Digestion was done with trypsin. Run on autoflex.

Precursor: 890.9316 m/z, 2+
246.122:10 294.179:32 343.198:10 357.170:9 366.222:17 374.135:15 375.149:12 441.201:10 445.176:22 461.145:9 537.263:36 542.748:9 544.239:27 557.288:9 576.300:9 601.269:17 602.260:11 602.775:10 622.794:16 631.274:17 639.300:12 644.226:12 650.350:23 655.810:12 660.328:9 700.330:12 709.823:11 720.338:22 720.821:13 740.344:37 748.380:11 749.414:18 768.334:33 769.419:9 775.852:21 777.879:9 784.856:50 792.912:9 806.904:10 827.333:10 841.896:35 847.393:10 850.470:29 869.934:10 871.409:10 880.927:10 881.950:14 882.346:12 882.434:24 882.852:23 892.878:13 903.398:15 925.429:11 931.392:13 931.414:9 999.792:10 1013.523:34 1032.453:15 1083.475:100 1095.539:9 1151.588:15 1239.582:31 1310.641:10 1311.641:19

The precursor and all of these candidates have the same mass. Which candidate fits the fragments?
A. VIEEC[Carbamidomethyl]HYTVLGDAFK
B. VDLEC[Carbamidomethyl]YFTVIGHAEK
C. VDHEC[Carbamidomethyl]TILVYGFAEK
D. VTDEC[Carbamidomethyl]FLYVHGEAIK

A: VIEEC[Carbamidomethyl]HYTVLGDAFK.

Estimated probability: 99%
Interpreted peaks: 294.18 (y2); 537.26 (y5); 650.35 (y6); 749.41 (y7); 850.47 (y8); 1013.52 (y9); 1310.64 (y11); 655.81 (y11²⁺); 720.34 (y12²⁺); 784.86 (y13²⁺); 631.27 (b5); 768.33 (b6); 931.39 (b7); 1032.45 (b8); 622.79 (b10²⁺); 775.85 (y13-H2O²⁺); 903.40 (a7); 882.43 (parent-NH3²⁺)